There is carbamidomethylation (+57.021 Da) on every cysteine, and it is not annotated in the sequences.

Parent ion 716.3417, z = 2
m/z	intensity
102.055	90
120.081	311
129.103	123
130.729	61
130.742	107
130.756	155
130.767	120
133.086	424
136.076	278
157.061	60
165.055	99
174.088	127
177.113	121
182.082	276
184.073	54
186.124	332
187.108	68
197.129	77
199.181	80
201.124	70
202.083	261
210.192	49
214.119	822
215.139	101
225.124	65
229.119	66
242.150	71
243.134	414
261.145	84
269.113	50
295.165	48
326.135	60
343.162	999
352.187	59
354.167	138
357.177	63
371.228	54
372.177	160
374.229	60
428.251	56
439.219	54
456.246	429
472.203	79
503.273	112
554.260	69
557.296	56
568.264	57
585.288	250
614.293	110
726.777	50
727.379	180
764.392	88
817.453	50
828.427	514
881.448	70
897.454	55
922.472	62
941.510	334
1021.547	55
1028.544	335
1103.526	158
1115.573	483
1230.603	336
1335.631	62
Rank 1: NSDSSLTLREFY - 0.99
PTMs: none | Molecular formula: C62H94N16O23 | Theoretical neutral mass: 1430.6678 Da | Precursor mass error: +0.7 ppm | Backbone bonds with an ion: 9 of 11 | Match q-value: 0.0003 | Source protein: Follistatin-related protein 4 (FSTL4, Q6MZW2) | Taxon: Homo sapiens | Order not fixed by the main ion series: N1-S2, R9-E10
Annotation: imm(E) at 102.06; imm(F) at 120.08; imm(Y) at 136.08; a2+ at 174.09; y1+ at 182.08; b2-H2O+ at 184.07; b2+ at 202.08; y4+ at 614.29; y5+ at 727.38; y6+ at 828.43; y7+ at 941.51; y8+ at 1028.54; b10+ at 1103.53; y9+ at 1115.57; y10+ at 1230.60

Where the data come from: The sample under study is from Homo sapiens. Measurement was carried out with no protease digestion. Spectra from Q Exactive HF.